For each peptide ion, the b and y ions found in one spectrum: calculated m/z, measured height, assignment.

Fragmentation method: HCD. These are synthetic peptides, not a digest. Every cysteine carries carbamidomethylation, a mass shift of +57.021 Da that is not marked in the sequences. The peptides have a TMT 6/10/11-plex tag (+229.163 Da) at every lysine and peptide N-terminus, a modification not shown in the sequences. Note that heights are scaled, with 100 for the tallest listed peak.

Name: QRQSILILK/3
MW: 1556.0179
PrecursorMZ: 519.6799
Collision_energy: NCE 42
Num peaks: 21
257.669 16 b(2)²⁺
321.698 6 b(3)²⁺
358.229 7 b(1)
365.214 34 b(4)²⁺
376.276 81 y(1)
421.756 37 b(5)²⁺
478.298 55 b(6)²⁺
489.360 100 y(2)
514.330 11 b(2)
534.840 26 b(7)²⁺
591.382 6 b(8)²⁺
602.444 56 y(3)
642.388 3 b(3)
715.528 25 y(4)
729.421 7 b(4)
828.612 4 y(5)
842.505 14 b(5)
915.644 3 y(6)
955.589 17 b(6)
1068.673 7 b(7)
1181.757 2 b(8)

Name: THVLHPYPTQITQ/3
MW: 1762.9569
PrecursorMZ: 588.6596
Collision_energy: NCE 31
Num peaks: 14
147.076 61 y(1)
248.124 18 y(2)
409.248 14 b(5)²⁺
457.774 4 b(6)²⁺
468.277 4 b(2)
539.306 47 b(7)²⁺
587.832 4 b(8)²⁺
638.356 29 b(9)²⁺
680.429 12 b(4)
702.385 100 b(10)²⁺
758.927 31 b(11)²⁺
809.451 22 b(12)²⁺
817.488 27 b(5)
1077.604 12 b(7)

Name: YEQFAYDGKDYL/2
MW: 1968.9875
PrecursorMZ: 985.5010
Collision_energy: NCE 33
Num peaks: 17
393.234 21 b(1)
522.276 29 b(2)
650.335 24 b(3)
780.909 17 b(9)²⁺
797.403 19 b(4)
824.472 67 y(5)
838.422 100 b(10)²⁺
868.440 17 b(5)
919.954 17 b(11)²⁺
939.498 13 y(6)
1031.504 9 b(6)
1102.562 12 y(7)
1146.531 44 b(7)
1173.599 15 y(8)
1203.552 2 b(8)
1320.667 9 y(9)
1448.726 7 y(10)

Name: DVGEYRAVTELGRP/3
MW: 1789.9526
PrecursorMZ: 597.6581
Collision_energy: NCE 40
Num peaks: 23
116.071 43 y(1)
272.172 3 y(2)
329.193 8 y(3)
345.197 39 b(1)
442.277 34 y(4)
444.266 17 b(2)
475.251 23 b(6)²⁺
499.791 3 y(9)²⁺
501.287 29 b(3)
510.769 4 b(7)²⁺
560.303 13 b(8)²⁺
571.320 13 y(5)
581.322 62 y(10)²⁺
610.827 6 b(9)²⁺
630.330 100 b(4)
672.367 42 y(6)
675.349 51 b(10)²⁺
723.889 28 y(13)²⁺
731.891 9 b(11)²⁺
760.401 15 b(12)²⁺
771.436 17 y(7)
793.393 13 b(5)
842.473 31 y(8)

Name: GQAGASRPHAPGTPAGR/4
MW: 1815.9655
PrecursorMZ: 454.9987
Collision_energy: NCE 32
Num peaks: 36
175.119 14 y(1)
200.619 30 y(4)²⁺
232.140 8 y(2)
251.143 2 y(5)²⁺
287.192 7 b(1)
303.178 26 y(3)
328.180 15 y(7)²⁺
364.535 13 b(9)³⁺
388.214 3 b(10)³⁺
400.230 91 y(4)
415.250 36 b(2)
429.243 28 b(7)²⁺
439.572 3 b(12)³⁺
477.770 26 b(8)²⁺
486.287 11 b(3)
501.278 12 y(5)
529.285 1 b(15)³⁺
543.309 15 b(4)
546.299 100 b(9)²⁺
558.299 44 y(6)
558.805 2 y(11)²⁺
581.818 48 b(10)²⁺
602.321 4 y(12)²⁺
614.346 7 b(5)
630.344 1 b(11)²⁺
637.839 3 y(13)²⁺
655.352 41 y(7)
658.855 8 b(12)²⁺
666.350 7 y(14)²⁺
701.378 6 b(6)
701.869 2 y(15)²⁺
709.379 2 b(13)²⁺
726.389 2 y(8)
857.479 3 b(7)
954.532 2 b(8)
960.501 2 y(10)

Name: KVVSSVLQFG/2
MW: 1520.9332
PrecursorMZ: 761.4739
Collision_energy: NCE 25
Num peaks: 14
223.108 3 y(2)
351.166 5 y(3)
464.250 2 y(4)
480.318 2 b(5)²⁺
529.852 11 b(6)²⁺
586.394 24 b(7)²⁺
587.428 1 b(1)
650.424 100 b(8)²⁺
723.958 43 b(9)²⁺
785.565 2 b(3)
959.629 1 b(5)
1058.697 4 b(6)
1171.781 8 b(7)
1299.840 2 b(8)

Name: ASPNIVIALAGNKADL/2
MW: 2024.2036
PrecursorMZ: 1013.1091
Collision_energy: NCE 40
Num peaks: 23
301.207 96 b(1)
388.239 100 b(2)
485.292 2 b(3)
599.335 66 b(4)
675.424 14 y(4)
712.419 58 b(5)
789.467 8 y(5)
811.488 53 b(6)
846.488 23 y(6)
854.530 3 b(13)²⁺
917.525 21 y(7)
924.572 27 b(7)
947.562 4 b(15)²⁺
995.609 21 b(8)
1030.609 11 y(8)
1101.646 17 y(9)
1108.693 8 b(9)
1179.730 4 b(10)
1214.731 12 y(10)
1236.751 1 b(11)
1313.799 6 y(11)
1350.794 1 b(12)
1637.979 2 y(14)

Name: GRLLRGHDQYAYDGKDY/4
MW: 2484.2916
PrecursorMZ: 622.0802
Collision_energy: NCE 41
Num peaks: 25
182.081 7 y(1)
222.150 3 b(2)²⁺
297.108 3 y(2)
340.552 5 b(7)³⁺
378.895 100 b(8)³⁺
413.285 2 b(5)²⁺
421.581 47 b(9)³⁺
441.795 3 b(6)²⁺
443.293 1 b(2)
475.935 19 b(10)³⁺
499.614 10 b(11)³⁺
510.325 6 b(7)²⁺
567.838 43 b(8)²⁺
592.311 3 b(13)³⁺
631.868 19 b(9)²⁺
654.366 4 y(3)
711.387 22 y(4)
713.399 11 b(10)²⁺
748.918 6 b(11)²⁺
768.747 1 b(16)³⁺
826.414 17 y(5)
887.963 2 b(13)²⁺
916.474 1 b(14)²⁺
989.478 6 y(6)
1060.515 2 y(7)

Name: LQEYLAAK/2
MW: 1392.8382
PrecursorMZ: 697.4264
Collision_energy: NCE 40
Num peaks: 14
343.254 83 b(1)
376.276 53 y(1)
447.313 48 y(2)
471.313 64 b(2)
518.350 50 y(3)
600.355 100 b(3)
631.434 24 y(4)
763.419 65 b(4)
794.497 16 y(5)
876.503 38 b(5)
923.540 9 y(6)
947.540 20 b(6)
1018.577 5 b(7)
1051.599 7 y(7)

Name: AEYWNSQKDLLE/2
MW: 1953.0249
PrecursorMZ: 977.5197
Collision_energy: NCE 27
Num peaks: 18
301.207 7 b(1)
430.250 14 b(2)
593.313 10 b(3)
733.396 14 b(8)²⁺
779.393 8 b(4)
790.909 84 b(9)²⁺
846.513 6 y(5)
847.451 54 b(10)²⁺
893.435 7 b(5)
903.993 100 b(11)²⁺
974.572 3 y(6)
980.468 4 b(6)
1061.604 7 y(7)
1108.526 5 b(7)
1175.647 11 y(8)
1361.726 10 y(9)
1524.790 11 y(10)
1653.832 4 y(11)

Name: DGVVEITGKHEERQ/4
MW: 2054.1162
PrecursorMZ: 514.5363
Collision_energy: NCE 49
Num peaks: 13
147.076 6 y(1)
303.178 9 y(2)
345.197 43 b(1)
349.664 1 y(5)²⁺
402.219 100 b(2)
432.220 11 y(3)
501.287 85 b(3)
556.804 3 y(7)²⁺
561.263 4 y(4)
600.355 22 b(4)
607.328 3 y(8)²⁺
698.322 3 y(5)
729.398 10 b(5)

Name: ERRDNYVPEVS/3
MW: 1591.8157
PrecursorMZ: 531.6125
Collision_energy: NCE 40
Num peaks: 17
106.050 31 y(1)
205.118 18 y(2)
336.211 9 b(3)²⁺
359.213 12 b(1)
393.725 16 b(4)²⁺
431.214 4 y(4)
450.746 27 b(5)²⁺
515.314 4 b(2)
532.278 59 b(6)²⁺
581.812 69 b(7)²⁺
630.338 20 b(8)²⁺
671.415 2 b(3)
694.860 100 b(9)²⁺
744.394 2 b(10)²⁺
786.442 2 b(4)
1063.548 1 b(6)
1162.617 1 b(7)